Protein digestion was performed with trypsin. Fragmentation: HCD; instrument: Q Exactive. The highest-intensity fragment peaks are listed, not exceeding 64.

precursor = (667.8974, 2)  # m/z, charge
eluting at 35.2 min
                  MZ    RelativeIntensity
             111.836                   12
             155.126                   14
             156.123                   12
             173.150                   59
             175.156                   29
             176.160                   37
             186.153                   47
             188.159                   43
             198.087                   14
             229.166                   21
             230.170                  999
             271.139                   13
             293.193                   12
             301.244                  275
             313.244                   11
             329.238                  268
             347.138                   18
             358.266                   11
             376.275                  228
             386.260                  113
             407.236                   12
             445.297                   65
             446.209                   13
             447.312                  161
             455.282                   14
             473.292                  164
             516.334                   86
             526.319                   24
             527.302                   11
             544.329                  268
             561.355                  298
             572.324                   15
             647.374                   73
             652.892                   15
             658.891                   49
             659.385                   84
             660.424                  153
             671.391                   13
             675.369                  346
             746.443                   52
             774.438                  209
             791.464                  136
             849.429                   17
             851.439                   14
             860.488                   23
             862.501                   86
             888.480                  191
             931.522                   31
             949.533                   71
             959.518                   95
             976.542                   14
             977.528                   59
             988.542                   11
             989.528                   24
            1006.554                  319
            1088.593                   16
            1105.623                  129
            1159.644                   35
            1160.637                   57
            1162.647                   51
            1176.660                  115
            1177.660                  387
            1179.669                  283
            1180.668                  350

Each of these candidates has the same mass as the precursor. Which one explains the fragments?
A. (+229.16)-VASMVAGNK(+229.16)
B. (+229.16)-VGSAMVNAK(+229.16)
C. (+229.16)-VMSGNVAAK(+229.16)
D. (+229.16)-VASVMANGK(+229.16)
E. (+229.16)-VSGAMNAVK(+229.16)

B fits best. Series b and y, matched ions: 4 for A, 16 for B, 6 for C, 4 for D and 10 for E.

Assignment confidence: 0.99
Identified fragments: 230.170 = intact tag, 301.244 = a1, 329.238 = b1, 347.138 = internal GSAM, 358.266 = a2, 376.275 = y1, 386.260 = b2, 445.297 = a3, 447.312 = y2, 455.282 = b3-H2O, 473.292 = b3, 516.334 = a4, 526.319 = b4-H2O, 544.329 = b4, 561.355 = y3, 647.374 = a5, 658.891 = parent-H2O^2, 659.385 = parent-NH3^2, 660.424 = y4, 675.369 = b5, 746.443 = a6, 774.438 = b6, 791.464 = y5, 860.488 = a7, 862.501 = y6, 888.480 = b7, 931.522 = y7-H2O, 949.533 = y7, 959.518 = b8, 988.542 = y8-H2O, 989.528 = y8-NH3, 1006.554 = y8